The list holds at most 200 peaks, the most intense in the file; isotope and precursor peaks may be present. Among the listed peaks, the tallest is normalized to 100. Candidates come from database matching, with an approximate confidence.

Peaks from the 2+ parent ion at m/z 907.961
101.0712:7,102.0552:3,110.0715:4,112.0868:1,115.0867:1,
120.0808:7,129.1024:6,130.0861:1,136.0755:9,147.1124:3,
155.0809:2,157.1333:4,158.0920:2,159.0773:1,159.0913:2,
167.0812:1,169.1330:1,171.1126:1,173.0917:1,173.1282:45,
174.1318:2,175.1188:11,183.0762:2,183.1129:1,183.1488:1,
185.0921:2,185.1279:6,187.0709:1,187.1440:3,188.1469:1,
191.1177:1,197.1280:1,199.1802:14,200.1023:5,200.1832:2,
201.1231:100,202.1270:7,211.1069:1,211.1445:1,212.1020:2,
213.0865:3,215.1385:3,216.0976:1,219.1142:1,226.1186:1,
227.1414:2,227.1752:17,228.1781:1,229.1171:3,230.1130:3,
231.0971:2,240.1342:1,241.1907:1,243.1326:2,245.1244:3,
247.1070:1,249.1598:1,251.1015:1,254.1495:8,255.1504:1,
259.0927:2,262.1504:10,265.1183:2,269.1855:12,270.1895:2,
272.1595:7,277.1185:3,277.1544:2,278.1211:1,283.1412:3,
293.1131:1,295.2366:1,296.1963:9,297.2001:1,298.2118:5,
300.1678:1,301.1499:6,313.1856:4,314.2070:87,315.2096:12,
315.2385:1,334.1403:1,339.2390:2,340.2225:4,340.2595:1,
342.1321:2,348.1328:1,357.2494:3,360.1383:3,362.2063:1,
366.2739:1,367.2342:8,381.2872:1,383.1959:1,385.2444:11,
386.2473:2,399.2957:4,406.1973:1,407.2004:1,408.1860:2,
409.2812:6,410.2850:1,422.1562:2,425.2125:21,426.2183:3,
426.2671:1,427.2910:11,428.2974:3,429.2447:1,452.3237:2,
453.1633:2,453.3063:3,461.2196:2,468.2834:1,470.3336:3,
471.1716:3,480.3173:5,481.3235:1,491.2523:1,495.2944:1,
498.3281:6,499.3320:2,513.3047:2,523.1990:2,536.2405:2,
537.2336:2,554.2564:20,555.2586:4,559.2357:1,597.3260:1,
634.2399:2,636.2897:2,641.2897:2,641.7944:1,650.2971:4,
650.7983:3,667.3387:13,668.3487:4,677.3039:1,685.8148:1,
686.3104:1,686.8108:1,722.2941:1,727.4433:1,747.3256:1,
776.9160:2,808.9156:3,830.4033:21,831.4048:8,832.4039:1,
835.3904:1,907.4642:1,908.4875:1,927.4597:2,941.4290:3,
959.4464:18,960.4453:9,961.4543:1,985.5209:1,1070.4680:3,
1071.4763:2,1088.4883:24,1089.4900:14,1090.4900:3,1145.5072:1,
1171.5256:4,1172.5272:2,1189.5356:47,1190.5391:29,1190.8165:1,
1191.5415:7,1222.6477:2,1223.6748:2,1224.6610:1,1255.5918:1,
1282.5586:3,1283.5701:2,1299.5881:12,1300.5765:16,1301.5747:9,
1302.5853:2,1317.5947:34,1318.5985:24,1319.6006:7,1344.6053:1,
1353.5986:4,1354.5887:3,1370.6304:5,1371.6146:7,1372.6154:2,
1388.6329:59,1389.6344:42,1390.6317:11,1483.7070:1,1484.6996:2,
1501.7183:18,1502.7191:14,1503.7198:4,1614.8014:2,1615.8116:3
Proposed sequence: SLLLAQTEEYIEYSR
Est. probability: 99%
PTMs: none
Cleavages seen: 13 of 14
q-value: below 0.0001
Species: Drosophila melanogaster
Observed mass: 1813.907 Da
Order taken from the database: S1-L2
Fragment ions: 201.1231 b_2 | 314.2070 b_3 | 1388.6329 y_11 | 1189.5356 y_9 | 173.1282 a_2 | 1389.6344 y_11 isotope | 1317.5947 y_10 | 1190.5391 y_9 isotope | 1088.4883 y_8 | 1318.5985 y_10 isotope | 830.4033 y_6 | 425.2125 y_3 | 554.2564 y_4 | 959.4464 y_7 | 1501.7183 y_12 | 227.1752 int(LL) | 1300.5765 y_10-NH3 | 1089.4900 y_8 isotope | 1502.7191 y_12 isotope | 199.1802 int(LL-CO) | 667.3387 y_5 | 1299.5881 y_10-H2O | 315.2096 b_3 isotope | 427.2910 b_4 | 1390.6317 y_11 2nd isotope | 175.1188 y_1 | 262.1504 y_2 | 296.1963 b_3-H2O | 1301.5747 y_10-NH3 isotope | 960.4453 y_7 isotope | 136.0755 immonium Y | 831.4048 y_6 isotope | 202.1270 b_2 isotope | 1371.6146 y_11-NH3 | 101.0712 immonium Q | 1191.5415 y_9 2nd isotope | 1319.6006 y_10 2nd isotope | 185.1279 int(LA) | 498.3281 b_5 | 409.2812 b_4-H2O | 301.1499 int(AQT) | 1370.6304 y_11-H2O | 200.1023 int(AQ) | 480.3173 b_5-H2O | 298.2118 int(LLA) | 1503.7198 y_12 2nd isotope | 650.2971 y_10-H2O^2 | 399.2957 a_4 | 555.2586 y_4 isotope | 313.1856 int(LAQ) | 1171.5256 y_9-H2O | 157.1333 int(LA-CO) | 470.3336 a_5 | 215.1385 int(IE-CO) | 650.7983 y_10-H2O^2 isotope | 213.0865 int(TE-H2O) | 245.1244 y_2-NH3 | 426.2183 y_3 isotope | 1070.4680 y_8-H2O | 230.1130 int(QT) | 941.4290 y_7-H2O | 1090.4900 y_8 2nd isotope | 360.1383 int(TEE) | 102.0552 immonium E | 1615.8116 y_13 isotope | 428.2974 b_4 isotope | 283.1412 int(AQT-H2O) | 1614.8014 y_13 | 174.1318 a_2 isotope | 1372.6154 y_11-NH3 isotope | 212.1020 int(QT-H2O) | 243.1326 int(IE) | 523.1990 int(TEEY) | 408.1860 y_3-NH3 | 536.2405 y_4-H2O | 1484.6996 y_12-NH3 | 1172.5272 y_9-H2O isotope | 158.0920 y_1-NH3 | 265.1183 int(EY-CO) | 1302.5853 y_10-NH3 2nd isotope | 499.3320 b_5 isotope | 277.1544 int(YI) | 422.1562 int(EEY) | 537.2336 y_4-NH3 | 342.1321 int(TEE-H2O) | 1071.4763 y_8-H2O isotope | 259.0927 int(EE) | 231.0971 int(TE) | 200.1832 int(LL-CO) isotope | 249.1598 int(YI-CO) | 228.1781 int(LL) isotope | 406.1973 int(EYI) | 832.4039 y_6 2nd isotope | 293.1131 int(EY) | 1483.7070 y_12-H2O | 183.1129 b_2-H2O | 297.2001 b_3-H2O isotope | 686.3104 y_11-NH3^2 | 481.3235 b_5-H2O isotope | 112.0868 immonium R-NH3 | 985.5209 b_9 | 685.8148 y_11-H2O^2 | 961.4543 y_7 2nd isotope | 407.2004 y_3-H2O | 340.2595 int(LLL) | 426.2671 int(LLAQ) | 686.8108 y_11-NH3^2 isotope | 251.1015 int(YS) | 410.2850 b_4-H2O isotope

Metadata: Sample source (organism): Drosophila melanogaster. Protein cleavage by trypsin. The mass spectrometer used was Q Exactive, with HCD as the fragmentation method.